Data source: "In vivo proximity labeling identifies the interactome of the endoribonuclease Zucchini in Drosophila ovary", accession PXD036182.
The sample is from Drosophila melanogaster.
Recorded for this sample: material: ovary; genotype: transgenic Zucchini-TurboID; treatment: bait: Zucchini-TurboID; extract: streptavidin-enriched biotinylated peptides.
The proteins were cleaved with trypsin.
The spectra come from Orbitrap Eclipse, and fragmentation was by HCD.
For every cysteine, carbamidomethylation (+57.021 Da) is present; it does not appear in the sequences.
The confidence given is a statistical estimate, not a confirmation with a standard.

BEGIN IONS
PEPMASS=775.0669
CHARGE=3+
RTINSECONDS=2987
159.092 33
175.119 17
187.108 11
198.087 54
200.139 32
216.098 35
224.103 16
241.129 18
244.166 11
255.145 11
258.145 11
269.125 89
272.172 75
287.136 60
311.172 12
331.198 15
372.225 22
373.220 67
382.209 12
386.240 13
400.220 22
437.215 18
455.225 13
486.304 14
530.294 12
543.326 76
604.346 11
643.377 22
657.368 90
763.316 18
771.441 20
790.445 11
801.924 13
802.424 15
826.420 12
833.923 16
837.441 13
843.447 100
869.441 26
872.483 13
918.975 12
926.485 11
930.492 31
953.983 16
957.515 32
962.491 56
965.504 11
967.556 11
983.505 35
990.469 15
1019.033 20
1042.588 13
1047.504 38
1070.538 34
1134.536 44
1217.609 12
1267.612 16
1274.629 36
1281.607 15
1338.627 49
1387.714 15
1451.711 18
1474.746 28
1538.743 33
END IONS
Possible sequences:
#1 GASAISVAKSLGFSGM(+15.99)WNGLTPR, near certain, 99%
Cleavages seen: 18 of 22; Protein's organism: Drosophila melanogaster; Precursor neutral mass: 2322.179 Da; Residues whose order the peaks leave open: G1-S3, A8-K9, G15-M16
Ions assigned: 159.092 imm(W); 175.119 y1; 187.108 internal-SV; 198.087 b3-H2O; 200.139 internal-AK; 216.098 b3; 255.145 y2-NH3; 258.145 internal-SVA; 269.125 b4-H2O; 272.172 y2; 287.136 b4; 372.225 a5; 373.220 y3; 382.209 b5-H2O; 386.240 internal-SVAK; 400.220 b5; 486.304 y4; 543.326 y5; 826.420 y7-NH3; 833.923 b17^2; 837.441 y16-CH4SO^2; 843.447 y7; 869.441 y16^2; 872.483 b10; 918.975 y17^2; 926.485 y8-CH4SO; 930.492 y18-CH4SO^2; 953.983 y18-NH3^2; 962.491 y18^2; 967.556 b11-H2O; 983.505 y9-CH4SO; 1019.033 y19^2; 1042.588 b12; 1047.504 y9; 1070.538 y10-CH4SO; 1134.536 y10; 1217.609 y11-CH4SO; 1274.629 y12-CH4SO; 1281.607 y11; 1338.627 y12; 1387.714 y13-CH4SO; 1451.711 y13; 1474.746 y14-CH4SO; 1538.743 y14